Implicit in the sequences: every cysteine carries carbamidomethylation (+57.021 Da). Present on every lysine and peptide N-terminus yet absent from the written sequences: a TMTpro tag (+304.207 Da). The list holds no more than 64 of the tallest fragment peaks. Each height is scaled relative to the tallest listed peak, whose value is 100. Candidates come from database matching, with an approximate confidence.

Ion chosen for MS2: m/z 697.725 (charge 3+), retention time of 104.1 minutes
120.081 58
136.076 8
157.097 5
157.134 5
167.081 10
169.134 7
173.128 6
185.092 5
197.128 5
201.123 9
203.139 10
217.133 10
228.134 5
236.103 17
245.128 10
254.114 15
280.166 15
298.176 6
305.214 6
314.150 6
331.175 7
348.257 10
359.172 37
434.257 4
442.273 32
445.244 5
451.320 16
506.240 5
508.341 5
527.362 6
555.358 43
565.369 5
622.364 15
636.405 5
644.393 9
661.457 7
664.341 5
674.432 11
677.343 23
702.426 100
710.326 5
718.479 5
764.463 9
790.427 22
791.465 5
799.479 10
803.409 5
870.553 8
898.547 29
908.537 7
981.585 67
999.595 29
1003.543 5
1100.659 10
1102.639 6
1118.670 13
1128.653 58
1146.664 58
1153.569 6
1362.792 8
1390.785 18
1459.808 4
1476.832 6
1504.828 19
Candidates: {"HIFPVTFPFNPSSLAL": 0.99}
Matched intensity: 75%
Protein match: Unconventional myosin-Va (Myo5a, Q9QYF3)
Taxon: Rattus norvegicus
Neutral mass: 2090.153 Da
Termini: one end was not made by the enzyme
Identified fragments: imm(F) 120.081; internal PS-CO 157.097; internal PS-H2O 167.081; internal PV-CO 169.134; internal VT-CO 173.128; internal PS 185.092; internal PV 197.128; internal VT 201.123; y2 203.139; internal FP-CO 217.133; internal FP 245.128; internal PVT-H2O 280.166; internal PVT 298.176; tag ion 305.214; internal PFN 359.172; b1 442.273; internal FPVT 445.244; internal FPFN 506.240; a2 527.362; b2 555.358; b8 2+ 622.364; a3 674.432; b3 702.426; b4 799.479; a5 870.553; b5 898.547; b6-H2O 981.585; b6 999.595; a7 1118.670; b7-H2O 1128.653; b7 1146.664; a9 1362.792; b9 1390.785; a10 1476.832; b10 1504.828

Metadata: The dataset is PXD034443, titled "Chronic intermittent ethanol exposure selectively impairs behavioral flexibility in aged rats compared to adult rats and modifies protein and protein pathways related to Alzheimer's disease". The sample originates from Rattus norvegicus. Sample details: material: hippocampus; time: aged (70 weeks old at start); tmt mix: ethanol gavage and water gavage rats; fraction: 1. Proteolysis: trypsin. Instrument | Q Exactive HF.